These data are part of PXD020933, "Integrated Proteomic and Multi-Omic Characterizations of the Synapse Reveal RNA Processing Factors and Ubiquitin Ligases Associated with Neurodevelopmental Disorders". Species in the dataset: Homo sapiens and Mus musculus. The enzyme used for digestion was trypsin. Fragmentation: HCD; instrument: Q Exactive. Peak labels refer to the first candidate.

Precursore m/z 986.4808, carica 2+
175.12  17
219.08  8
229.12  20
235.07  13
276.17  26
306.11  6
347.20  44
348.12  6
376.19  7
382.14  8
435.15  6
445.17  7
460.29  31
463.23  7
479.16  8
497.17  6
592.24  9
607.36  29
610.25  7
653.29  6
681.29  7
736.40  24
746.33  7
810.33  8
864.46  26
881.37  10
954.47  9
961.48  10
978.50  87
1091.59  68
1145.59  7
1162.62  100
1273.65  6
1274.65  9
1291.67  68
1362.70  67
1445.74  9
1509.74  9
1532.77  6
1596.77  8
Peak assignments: 175.12 y1 +R; 276.17 y2 +T; 347.20 y3 +A; 460.29 y4 +L; 607.36 y5 +F; 736.40 y6 +E; 864.46 y7 +Q; 978.50 y8 +N; 1091.59 y9 +L; 1162.62 y10 +A; 1291.67 y11 +E; 1362.70 y12 +A; 1509.74 y13 +M(+15.99); 1596.77 y14 +S; 229.12 b2 +LD; 376.19 b3 +F; 610.25 b5 +SM(+15.99); 681.29 b6 +A; 810.33 b7 +E; 881.37 b8 +A; 961.48 y8-NH3; 1145.59 y10-NH3; 1273.65 y11-H2O; 1274.65 y11-NH3; 1445.74 y13-CH4SO; 1532.77 y14-CH4SO; 592.24 b5-H2O; 746.33 b7-CH4SO; 219.08 internal-M(+15.99)A; 235.07 internal-SM(+15.99); 306.11 internal-SM(+15.99)A; 348.12 internal-M(+15.99)AE; 382.14 internal-FSM(+15.99); 435.15 internal-SM(+15.99)AE; 497.17 internal-DFSM(+15.99)
Hits:
#1 LDFSM(+15.99)AEALNQEFLATR [near certain]
Formula: C86H134N22O29S | Calculated mass: 1970.9408 Da | Mass error: +3.2 ppm | Share of listed intensity explained: 96%